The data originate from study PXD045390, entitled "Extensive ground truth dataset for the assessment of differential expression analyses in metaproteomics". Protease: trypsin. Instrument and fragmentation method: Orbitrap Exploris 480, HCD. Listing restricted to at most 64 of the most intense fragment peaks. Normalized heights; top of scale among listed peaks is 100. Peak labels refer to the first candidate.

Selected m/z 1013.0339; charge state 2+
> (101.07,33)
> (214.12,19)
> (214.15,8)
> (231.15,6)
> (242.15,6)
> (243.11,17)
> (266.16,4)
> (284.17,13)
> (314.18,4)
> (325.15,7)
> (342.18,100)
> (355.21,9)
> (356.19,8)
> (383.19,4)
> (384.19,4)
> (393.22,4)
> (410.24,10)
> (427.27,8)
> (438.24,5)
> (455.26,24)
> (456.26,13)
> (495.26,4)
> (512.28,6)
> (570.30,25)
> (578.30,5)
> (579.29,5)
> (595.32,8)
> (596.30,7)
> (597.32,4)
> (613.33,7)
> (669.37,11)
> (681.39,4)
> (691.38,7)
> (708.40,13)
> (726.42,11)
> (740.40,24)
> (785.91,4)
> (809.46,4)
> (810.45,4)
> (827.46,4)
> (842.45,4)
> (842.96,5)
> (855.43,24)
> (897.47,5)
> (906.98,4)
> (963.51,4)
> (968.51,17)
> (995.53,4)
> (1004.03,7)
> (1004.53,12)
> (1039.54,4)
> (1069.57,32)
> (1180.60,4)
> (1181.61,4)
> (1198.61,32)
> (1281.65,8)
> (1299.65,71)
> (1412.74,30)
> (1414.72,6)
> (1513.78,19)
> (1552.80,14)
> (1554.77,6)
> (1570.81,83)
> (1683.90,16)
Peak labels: 284.17 = y_2 +HK; 355.21 = y_3 +A; 456.26 = y_4 +T; 570.30 = y_5 +N; 669.37 = y_6 +V; 740.40 = y_7 +A; 855.43 = y_8 +D; 968.51 = y_9 +L; 1069.57 = y_10 +T; 1198.61 = y_11 +E; 1299.65 = y_12 +T; 1412.74 = y_13 +L; 1513.78 = y_14 +T; 1570.81 = y_15 +G; 785.91 = y_15++; 1683.90 = y_16 +I; 842.45 = y_16++; 963.51 = y_18++ +NQ; 214.12 = b_2 +VN; 342.18 = b_3 +Q; 455.26 = b_4 +I; 512.28 = b_5 +G; 613.33 = b_6 +T; 726.42 = b_7 +L; 827.46 = b_8 +T; 266.16 = y_2-H2O; 1180.60 = y_11-H2O; 1281.65 = y_12-H2O; 897.47 = y_17-H2O++; 325.15 = b_3-NH3; 438.24 = b_4-NH3; 495.26 = b_5-NH3; 595.32 = b_6-H2O; 596.30 = b_6-NH3; 708.40 = b_7-H2O; 809.46 = b_8-H2O; 1039.54 = b_10-H2O; 1552.80 = b_15-NH3; 314.18 = a_3; 427.27 = a_4; 1004.03 = p-H2O++; 1004.53 = p-NH3++; 214.15 = internal-QI-CO; 242.15 = internal-QI; 243.11 = internal-NQ; 356.19 = internal-NQI; 101.07 = immonium Q; 842.96 = y_16++ M+1; 1181.61 = y_11-H2O M+1
Rank 1: VNQIGTLTETLDAVNTAHK [99%]
Modified residues: none; Chemical formula: C86H145N25O31; Calculated mass: 2024.0538 Da; Precursor mass error: -0.3 ppm; Intensity explained: 91%; Bonds covered: 17 of 18; Precursor neutral mass: 2024.053 Da; Residues whose order the peaks leave open: H18-K19